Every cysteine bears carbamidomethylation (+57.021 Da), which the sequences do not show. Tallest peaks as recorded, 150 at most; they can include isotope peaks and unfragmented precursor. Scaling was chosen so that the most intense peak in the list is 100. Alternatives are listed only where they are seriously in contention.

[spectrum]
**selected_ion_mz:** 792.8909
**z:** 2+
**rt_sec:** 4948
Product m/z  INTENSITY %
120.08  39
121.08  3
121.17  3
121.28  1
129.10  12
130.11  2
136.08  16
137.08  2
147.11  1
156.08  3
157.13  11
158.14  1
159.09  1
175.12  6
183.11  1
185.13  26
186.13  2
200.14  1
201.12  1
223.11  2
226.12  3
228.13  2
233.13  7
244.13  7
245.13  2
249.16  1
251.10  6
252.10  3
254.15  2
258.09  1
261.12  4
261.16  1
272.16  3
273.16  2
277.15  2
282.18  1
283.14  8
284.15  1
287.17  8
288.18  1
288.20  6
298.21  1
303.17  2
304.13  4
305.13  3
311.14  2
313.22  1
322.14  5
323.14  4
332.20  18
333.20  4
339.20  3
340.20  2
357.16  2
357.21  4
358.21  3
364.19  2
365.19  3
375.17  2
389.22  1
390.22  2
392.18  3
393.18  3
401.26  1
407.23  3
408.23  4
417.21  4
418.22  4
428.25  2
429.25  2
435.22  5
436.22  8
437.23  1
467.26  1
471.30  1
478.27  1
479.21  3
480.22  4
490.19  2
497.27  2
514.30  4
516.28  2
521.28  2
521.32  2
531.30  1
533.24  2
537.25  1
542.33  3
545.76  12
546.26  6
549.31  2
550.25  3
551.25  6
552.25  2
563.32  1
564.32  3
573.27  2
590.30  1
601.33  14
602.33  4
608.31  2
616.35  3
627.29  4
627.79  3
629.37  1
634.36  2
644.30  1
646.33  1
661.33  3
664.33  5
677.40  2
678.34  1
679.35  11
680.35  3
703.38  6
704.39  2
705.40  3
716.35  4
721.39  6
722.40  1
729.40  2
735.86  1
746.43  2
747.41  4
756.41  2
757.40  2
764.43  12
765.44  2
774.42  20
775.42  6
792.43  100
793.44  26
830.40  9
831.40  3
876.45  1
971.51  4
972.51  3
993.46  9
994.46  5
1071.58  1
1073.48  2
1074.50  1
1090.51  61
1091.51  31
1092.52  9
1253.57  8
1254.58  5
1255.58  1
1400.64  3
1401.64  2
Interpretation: ALFYPYNDSPELR
Match confidence: high, 90%
Alternatives: none found
Modified residues: none; Elemental formula: C74H105N17O22; Calculated mass: 1583.7620 Da; Share of listed intensity explained: 45%; Cleavages seen: 10 of 12; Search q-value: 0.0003; Measured neutral mass: 1583.767 Da
Fragment annotation: 1090.51 is y9, 120.08 is Imm-F, 1091.51 is y9 iso1, 185.13 is b2, 332.20 is b3, 136.08 is Imm-Y, 601.33 is y5, 545.76 is y9^2, 157.13 is a2, 830.40 is y7, 993.46 is y8, 1092.52 is y9 iso2, 283.14 is FY-CO internal, 1253.57 is y10, 233.13 is YP-CO internal, 175.12 is y1, 288.20 is y2, 546.26 is y9^2 iso1, 994.46 is y8 iso1, 1254.58 is y10 iso1, 627.29 is y10^2, 261.12 is YP internal, 602.33 is y5 iso1, 716.35 is y6, 514.30 is y4, 333.20 is b3 iso1, 1400.64 is y11, 831.40 is y7 iso1, 121.08 is Imm-F iso1, 627.79 is y10^2 iso1, 1401.64 is y11 iso1, 137.08 is Imm-Y iso1, 521.28 is LFYP internal, 186.13 is b2 iso1, 375.17 is PYN internal, 497.27 is y4-NH3, 490.19 is PYND internal, 1073.48 is y9-NH3, 311.14 is FY internal, 537.25 is y9-NH3^2, 261.16 is LF internal, 158.14 is a2 iso1, 1255.58 is y10 iso2, 284.15 is FY-CO internal iso1

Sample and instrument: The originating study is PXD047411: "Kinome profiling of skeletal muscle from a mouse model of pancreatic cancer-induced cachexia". The sample analysed here came from Mus musculus. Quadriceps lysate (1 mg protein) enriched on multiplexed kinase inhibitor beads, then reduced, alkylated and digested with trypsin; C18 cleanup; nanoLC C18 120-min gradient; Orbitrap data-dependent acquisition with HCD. Recorded for this sample: strain: C57BL/6J; material: quadriceps muscle; extract: multiplexed kinase inhibitor bead enrichment. Peptides were generated by digestion with trypsin. Acquired on Q Exactive HF with HCD.